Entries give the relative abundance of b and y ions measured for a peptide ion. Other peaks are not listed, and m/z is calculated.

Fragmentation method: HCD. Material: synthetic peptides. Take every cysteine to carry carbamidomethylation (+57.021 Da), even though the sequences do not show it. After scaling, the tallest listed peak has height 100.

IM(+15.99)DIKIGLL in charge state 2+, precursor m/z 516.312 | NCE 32
[132.102, 48] y1
[245.186, 15] y2
[261.127, 31] b2
[302.207, 5] y3
[376.154, 59] b3
[394.223, 7] b7^2
[415.292, 11] y4
[450.765, 5] b8^2
[459.770, 26] y8^2
[489.238, 20] b4
[543.386, 60] y5
[617.333, 27] b5
[656.471, 36] y6
[730.417, 10] b6
[771.497, 100] y7
[787.438, 39] b7
[900.522, 12] b8
[918.533, 68] y8

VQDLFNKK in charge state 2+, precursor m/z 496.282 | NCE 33
[147.113, 19] y1
[228.134, 31] b2
[275.208, 20] y2
[325.205, 4] y5^2
[343.161, 20] b3
[382.719, 2] y6^2
[389.251, 27] y3
[446.748, 14] y7^2
[456.245, 2] b4
[536.319, 32] y4
[649.403, 30] y5
[764.430, 100] y6
[845.452, 1] b7
[892.489, 21] y7

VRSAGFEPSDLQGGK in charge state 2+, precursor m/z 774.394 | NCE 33
[147.113, 18] y1
[204.134, 26] y2
[256.177, 5] b2
[261.156, 61] y3
[343.209, 3] b3
[389.214, 17] y4
[502.298, 32] y5
[523.749, 7] b10^2
[580.291, 4] b11^2
[617.325, 5] y6
[618.336, 15] b6
[672.831, 3] b13^2
[704.357, 3] y7
[747.378, 87] b7
[801.410, 39] y8
[930.453, 6] y9
[931.463, 5] b9
[1046.490, 100] b10
[1134.543, 5] y11
[1159.574, 23] b11
[1205.580, 4] y12
[1287.633, 27] b12
[1292.612, 6] y13
[1344.654, 15] b13
[1401.676, 9] b14

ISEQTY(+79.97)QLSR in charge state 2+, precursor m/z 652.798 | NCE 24
[175.119, 17] y1
[201.123, 28] b2
[262.151, 45] y2
[330.166, 11] b3
[375.235, 22] y3
[424.189, 14] y6^2
[458.225, 23] b4
[488.218, 46] y7^2
[503.294, 33] y4
[552.740, 77] y8^2
[559.272, 10] b5
[596.256, 100] y9^2
[746.323, 62] y5
[802.302, 5] b6
[847.371, 96] y6
[930.360, 7] b7
[975.430, 25] y7
[1043.444, 8] b8
[1104.472, 23] y8
[1130.477, 2] b9
[1191.504, 35] y9

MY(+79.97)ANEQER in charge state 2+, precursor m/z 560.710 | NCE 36
[175.119, 21] y1
[304.162, 9] y2
[375.077, 46] b2
[432.220, 18] y3
[446.115, 10] b3
[560.157, 2] b4
[561.263, 16] y4
[675.306, 33] y5
[689.200, 2] b5
[746.343, 100] y6
[989.372, 52] y7

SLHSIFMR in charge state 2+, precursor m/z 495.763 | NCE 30
[175.119, 12] y1
[201.123, 7] b2
[306.159, 3] y2
[338.182, 20] b3
[395.705, 100] y6^2
[425.214, 4] b4
[452.247, 5] y7^2
[453.228, 14] y3
[566.312, 22] y4
[653.344, 88] y5
[685.367, 2] b6
[790.403, 32] y6

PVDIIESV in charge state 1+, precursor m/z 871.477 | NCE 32
[197.128, 10] b2
[205.118, 2] y2
[312.155, 100] b3
[334.161, 1] y3
[425.239, 70] b4
[538.324, 13] b5
[667.366, 7] b6
[754.398, 2] b7

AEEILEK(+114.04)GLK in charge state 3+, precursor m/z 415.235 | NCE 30
[147.113, 40] y1
[201.087, 100] b2
[260.197, 13] y2
[280.182, 2] y4^2
[317.218, 64] y3
[330.130, 53] b3
[344.703, 2] y5^2
[401.245, 19] y6^2
[443.214, 18] b4
[457.787, 6] y7^2
[559.356, 70] y4
[685.340, 2] b6
[688.399, 82] y5
[801.483, 99] y6
[914.567, 13] y7

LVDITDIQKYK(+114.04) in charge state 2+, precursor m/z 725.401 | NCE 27
[213.160, 29] b2
[261.156, 33] y1
[328.187, 82] b3
[424.219, 28] y2
[441.271, 9] b4
[505.269, 9] y7^2
[552.314, 30] y3
[619.325, 16] y9^2
[657.345, 13] b6
[668.859, 18] y10^2
[680.373, 43] y4
[770.429, 10] b7
[793.457, 27] y5
[908.484, 53] y6
[1009.531, 100] y7
[1122.615, 13] y8
[1189.646, 18] b10
[1237.642, 63] y9

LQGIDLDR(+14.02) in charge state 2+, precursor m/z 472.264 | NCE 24
[189.135, 4] y1
[242.150, 38] b2
[299.171, 7] b3
[304.162, 3] y2
[412.255, 2] b4
[415.722, 12] y7^2
[417.246, 6] y3
[532.273, 16] y4
[645.357, 5] y5
[702.378, 100] y6
[830.437, 4] y7

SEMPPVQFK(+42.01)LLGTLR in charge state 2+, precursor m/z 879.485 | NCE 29
[175.119, 1] y1
[217.082, 13] b2
[348.122, 2] b3
[445.175, 1] b4
[446.272, 4] y4
[559.356, 3] y5
[657.401, 3] y11^2
[672.440, 2] y6
[705.927, 100] y12^2
[771.447, 3] y13^2
[842.546, 3] y7
[989.614, 7] y8
[1117.673, 8] y9
[1216.741, 2] y10
[1313.794, 12] y11
[1410.847, 8] y12

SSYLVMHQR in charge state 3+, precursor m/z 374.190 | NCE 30
[175.071, 18] b2
[175.119, 25] y1
[220.622, 17] y3^2
[286.142, 24] y4^2
[303.178, 18] y2
[335.676, 26] y5^2
[392.218, 19] y6^2
[440.236, 51] y3
[473.750, 5] y7^2
[571.277, 100] y4
[670.345, 97] y5
[783.429, 31] y6

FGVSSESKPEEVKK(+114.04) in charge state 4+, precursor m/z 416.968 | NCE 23
[205.097, 25] b2
[244.663, 2] y3^2
[261.156, 1] y1
[304.166, 12] b3
[353.533, 4] y8^3
[389.251, 16] y2
[391.198, 9] b4
[422.232, 12] y6^2
[425.558, 4] y10^3
[454.568, 13] y11^3
[478.230, 5] b5
[486.280, 3] y7^2
[487.591, 8] y12^3
[488.319, 5] y3
[506.598, 1] y13^3
[524.751, 5] b10^2
[529.796, 33] y8^2
[589.272, 8] b11^2
[594.317, 22] y9^2
[607.272, 2] b6
[617.362, 3] y4
[637.833, 35] y10^2
[681.349, 100] y11^2
[730.883, 10] y12^2
[746.404, 1] y5
[843.457, 15] y6